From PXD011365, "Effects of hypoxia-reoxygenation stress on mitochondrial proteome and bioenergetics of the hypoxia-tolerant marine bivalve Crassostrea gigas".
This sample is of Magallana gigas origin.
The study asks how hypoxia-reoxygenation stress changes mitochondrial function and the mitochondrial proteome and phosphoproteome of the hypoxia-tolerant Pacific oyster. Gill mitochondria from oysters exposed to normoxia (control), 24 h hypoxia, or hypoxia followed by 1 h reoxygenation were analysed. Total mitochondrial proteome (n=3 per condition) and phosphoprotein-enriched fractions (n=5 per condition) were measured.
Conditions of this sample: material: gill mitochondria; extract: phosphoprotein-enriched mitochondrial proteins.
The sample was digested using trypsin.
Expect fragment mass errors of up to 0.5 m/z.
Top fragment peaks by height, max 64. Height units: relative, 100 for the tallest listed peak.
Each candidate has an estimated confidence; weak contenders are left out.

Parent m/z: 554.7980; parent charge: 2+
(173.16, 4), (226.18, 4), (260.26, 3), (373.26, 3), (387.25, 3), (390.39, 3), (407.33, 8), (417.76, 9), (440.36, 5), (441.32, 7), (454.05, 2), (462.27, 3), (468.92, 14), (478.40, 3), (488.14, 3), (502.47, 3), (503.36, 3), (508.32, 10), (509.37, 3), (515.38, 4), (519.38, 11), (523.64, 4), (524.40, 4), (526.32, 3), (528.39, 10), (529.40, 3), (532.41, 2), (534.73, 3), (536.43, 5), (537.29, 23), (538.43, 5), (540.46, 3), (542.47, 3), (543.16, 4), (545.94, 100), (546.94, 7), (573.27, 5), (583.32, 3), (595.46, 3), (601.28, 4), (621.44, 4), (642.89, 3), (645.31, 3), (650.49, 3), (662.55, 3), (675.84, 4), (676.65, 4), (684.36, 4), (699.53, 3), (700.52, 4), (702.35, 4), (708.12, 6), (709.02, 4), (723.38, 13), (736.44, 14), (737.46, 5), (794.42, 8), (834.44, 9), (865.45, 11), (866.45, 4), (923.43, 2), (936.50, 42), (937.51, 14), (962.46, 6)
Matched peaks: b2 (173.16); b3-H2O (226.18); y2 (260.26); b4 (373.26); y3 (407.33); y8 2+ (468.92); b5 (488.14); y4 (508.32); y4 M+1 (509.37); y9 2+ (519.38); parent-H2O 2+ (545.94); a6 (573.27); b6-H2O (583.32); b6 (601.28); y5 (621.44); b7-H2O (684.36); b7 (702.35); y6 (736.44); y6 M+1 (737.46); y7 (865.45); y7 M+1 (866.45); y8 (936.50); y8 M+1 (937.51); b9 (962.46)
Candidate: ATAEDLTFLK
Probability: 99%
Next best: n/a
Elemental formula: C50H81N11O17
Calculated monoisotopic mass: 1107.5812 Da
Mass error: +0.2 ppm
Residues the ladder does not order: none